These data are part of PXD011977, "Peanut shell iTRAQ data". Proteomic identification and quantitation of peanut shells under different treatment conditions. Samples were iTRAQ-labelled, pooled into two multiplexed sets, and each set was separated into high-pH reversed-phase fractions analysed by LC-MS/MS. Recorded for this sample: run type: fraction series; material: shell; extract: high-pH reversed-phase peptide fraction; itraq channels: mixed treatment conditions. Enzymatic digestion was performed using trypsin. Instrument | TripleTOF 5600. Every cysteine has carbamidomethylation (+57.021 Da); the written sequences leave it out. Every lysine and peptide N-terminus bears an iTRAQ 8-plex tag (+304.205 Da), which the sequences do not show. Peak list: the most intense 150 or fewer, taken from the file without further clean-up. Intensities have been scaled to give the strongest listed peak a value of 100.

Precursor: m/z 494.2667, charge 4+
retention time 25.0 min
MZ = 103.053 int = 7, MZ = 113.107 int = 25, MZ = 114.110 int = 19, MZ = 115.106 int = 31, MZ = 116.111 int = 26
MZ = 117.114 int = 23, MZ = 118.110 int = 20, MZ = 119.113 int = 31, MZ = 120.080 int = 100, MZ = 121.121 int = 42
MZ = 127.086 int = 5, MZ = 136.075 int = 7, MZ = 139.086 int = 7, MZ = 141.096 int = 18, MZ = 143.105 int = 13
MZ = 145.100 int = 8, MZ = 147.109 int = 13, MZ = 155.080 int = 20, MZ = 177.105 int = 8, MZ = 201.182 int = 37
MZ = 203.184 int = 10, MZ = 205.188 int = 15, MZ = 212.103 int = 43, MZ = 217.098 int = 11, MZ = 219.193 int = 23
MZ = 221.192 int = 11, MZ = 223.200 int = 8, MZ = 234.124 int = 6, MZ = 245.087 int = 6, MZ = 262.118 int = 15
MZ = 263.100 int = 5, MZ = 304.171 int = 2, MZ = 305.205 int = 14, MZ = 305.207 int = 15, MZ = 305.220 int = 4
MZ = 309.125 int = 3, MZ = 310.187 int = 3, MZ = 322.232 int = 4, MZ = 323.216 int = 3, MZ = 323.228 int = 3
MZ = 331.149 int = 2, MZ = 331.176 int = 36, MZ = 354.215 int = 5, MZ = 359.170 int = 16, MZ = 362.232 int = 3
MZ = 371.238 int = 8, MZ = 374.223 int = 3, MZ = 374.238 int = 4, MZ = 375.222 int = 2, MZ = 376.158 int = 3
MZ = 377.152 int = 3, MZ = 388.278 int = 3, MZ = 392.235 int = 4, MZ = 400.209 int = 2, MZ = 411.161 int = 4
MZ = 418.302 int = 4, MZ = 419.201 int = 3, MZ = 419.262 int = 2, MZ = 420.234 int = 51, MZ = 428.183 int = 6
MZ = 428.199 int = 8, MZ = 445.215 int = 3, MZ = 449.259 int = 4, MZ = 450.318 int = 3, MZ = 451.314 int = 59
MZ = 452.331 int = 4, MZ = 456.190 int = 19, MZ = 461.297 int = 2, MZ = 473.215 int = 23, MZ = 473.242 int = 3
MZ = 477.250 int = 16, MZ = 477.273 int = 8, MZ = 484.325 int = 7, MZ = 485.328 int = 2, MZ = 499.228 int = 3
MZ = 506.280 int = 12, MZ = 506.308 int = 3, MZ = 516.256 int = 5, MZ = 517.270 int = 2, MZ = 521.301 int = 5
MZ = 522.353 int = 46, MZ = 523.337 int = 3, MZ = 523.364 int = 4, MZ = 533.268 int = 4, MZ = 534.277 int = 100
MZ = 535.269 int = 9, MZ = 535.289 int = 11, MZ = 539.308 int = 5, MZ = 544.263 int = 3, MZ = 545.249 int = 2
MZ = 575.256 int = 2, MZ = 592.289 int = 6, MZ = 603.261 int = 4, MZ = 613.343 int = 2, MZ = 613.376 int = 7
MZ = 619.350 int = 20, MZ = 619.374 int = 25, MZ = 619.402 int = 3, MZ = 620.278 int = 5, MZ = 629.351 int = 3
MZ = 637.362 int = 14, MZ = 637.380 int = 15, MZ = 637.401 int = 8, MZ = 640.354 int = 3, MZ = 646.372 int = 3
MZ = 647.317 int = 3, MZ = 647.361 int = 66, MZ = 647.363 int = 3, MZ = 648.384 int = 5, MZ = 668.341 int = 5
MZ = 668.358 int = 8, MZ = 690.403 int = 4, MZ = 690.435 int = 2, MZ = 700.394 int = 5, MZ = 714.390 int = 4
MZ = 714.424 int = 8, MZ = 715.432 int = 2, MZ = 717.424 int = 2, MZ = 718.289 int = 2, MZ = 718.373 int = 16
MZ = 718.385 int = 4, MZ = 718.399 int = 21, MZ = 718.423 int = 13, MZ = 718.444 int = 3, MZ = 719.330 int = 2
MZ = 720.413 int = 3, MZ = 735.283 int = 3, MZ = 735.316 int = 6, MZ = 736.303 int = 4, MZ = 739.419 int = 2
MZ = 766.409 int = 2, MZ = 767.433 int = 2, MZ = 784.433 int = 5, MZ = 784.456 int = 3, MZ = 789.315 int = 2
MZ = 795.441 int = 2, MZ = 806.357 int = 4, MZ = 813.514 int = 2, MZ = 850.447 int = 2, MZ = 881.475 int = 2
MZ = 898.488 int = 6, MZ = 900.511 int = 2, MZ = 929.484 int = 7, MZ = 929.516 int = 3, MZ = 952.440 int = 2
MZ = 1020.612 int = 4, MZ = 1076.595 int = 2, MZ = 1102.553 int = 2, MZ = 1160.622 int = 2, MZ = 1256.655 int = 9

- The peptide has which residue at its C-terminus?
  K = lysine.

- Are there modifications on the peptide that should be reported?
  Yes, it carries deamidation on N1.

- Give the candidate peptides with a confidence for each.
  #1 N[+0.9840]GGIAPGGFNFDAK - very strong

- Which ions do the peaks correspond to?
  - 451.314: y_1 +K
- 522.353: y_2 +A
- 637.380: y_3 +D
- 784.456: y_4 +F
- 898.488: y_5 +N
- 1256.655: y_9
- 420.234: b_1 +N[+0.9840]
- 477.250: b_2 +G
- 534.277: b_3 +G
- 647.361: b_4 +I
- 718.399: b_5 +A
- 929.484: b_8 +PGG
- 619.374: y_3-18
- 310.187: y_3-18^2+
- 767.433: y_4-17
- 881.475: y_5-17
- 629.351: b_4-18
- 700.394: b_5-18
- 392.235: a_1
- 449.259: a_2
- 506.280: a_3
- 690.403: a_5
- 212.103: internal-PGG
- 262.118: internal-GGF
- 359.170: internal-PGGF
- 376.158: internal-GGFN
- 620.278: internal-PGGFNF
- 113.107: tag reporter
- 114.110: tag reporter
- 115.106: tag reporter
- 116.111: tag reporter
- 117.114: tag reporter
- 118.110: tag reporter
- 119.113: tag reporter
- 121.121: tag reporter

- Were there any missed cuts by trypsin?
  None were missed.

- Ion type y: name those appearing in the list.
  y1, y2, y3, y4, y5 and y9.